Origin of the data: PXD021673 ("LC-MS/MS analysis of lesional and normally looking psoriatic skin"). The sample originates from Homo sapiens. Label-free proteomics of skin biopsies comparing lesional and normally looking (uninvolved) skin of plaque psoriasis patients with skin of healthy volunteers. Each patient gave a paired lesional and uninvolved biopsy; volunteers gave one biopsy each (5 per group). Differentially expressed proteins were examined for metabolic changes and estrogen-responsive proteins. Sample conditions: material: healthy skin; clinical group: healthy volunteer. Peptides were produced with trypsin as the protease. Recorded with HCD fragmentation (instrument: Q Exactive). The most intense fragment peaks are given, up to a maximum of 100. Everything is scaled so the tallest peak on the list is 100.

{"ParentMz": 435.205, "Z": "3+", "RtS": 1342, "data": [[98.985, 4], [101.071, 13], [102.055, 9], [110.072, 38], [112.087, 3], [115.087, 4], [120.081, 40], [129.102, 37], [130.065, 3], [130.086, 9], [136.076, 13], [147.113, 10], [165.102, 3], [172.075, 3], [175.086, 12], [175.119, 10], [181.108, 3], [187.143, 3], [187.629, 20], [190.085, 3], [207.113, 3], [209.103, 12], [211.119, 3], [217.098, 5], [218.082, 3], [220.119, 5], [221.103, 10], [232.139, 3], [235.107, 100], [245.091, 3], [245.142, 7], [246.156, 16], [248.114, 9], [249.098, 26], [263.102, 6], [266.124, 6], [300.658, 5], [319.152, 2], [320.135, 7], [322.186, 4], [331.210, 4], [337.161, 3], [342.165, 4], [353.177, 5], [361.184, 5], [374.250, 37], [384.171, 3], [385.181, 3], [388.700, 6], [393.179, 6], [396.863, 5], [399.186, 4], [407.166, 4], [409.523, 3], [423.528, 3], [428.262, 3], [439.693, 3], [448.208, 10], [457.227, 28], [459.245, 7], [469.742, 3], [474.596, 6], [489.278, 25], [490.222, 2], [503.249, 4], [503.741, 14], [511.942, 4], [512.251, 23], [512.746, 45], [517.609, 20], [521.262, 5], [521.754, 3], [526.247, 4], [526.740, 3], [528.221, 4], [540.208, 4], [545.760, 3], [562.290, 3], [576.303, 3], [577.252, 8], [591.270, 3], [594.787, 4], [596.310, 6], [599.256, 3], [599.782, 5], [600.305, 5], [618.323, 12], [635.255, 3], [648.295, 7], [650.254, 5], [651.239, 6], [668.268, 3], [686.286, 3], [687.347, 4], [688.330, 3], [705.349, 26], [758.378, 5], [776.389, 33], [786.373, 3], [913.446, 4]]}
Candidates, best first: {"DFQHASEDARK": "very high, 99%"}
PTMs: none | Matched intensity: 63% | Protein: Leukocyte elastase inhibitor (SERPINB1, P30740) | Taxon: Homo sapiens | Measured neutral mass: 1302.593 Da | Specificity: one end was not made by the enzyme
Fragment ions:
235.107 a2
512.746 y9-NH3++
120.081 Imm-F
110.072 Imm-H
374.250 y3
129.102 y1-H2O
776.389 y7
457.227 y8++
705.349 y6
489.278 y4
512.251 y9-H2O++
187.629 y3++
101.071 Imm-Q
209.103 HA internal
618.323 y5
147.113 y1
102.055 Imm-E
130.086 y1-NH3
245.142 y4++
263.102 b2
266.124 QH internal
388.700 y7++
300.658 y5-H2O++
600.305 y5-H2O
758.378 y7-H2O
353.177 y6++
396.863 y10+++
528.221 b4
687.347 y6-H2O
594.787 y10++
913.446 y8
337.161 QHA internal
181.108 HA-CO internal
599.256 b5
112.087 Imm-R-NH3
686.286 b6
688.330 y6-NH3
245.091 b2-H2O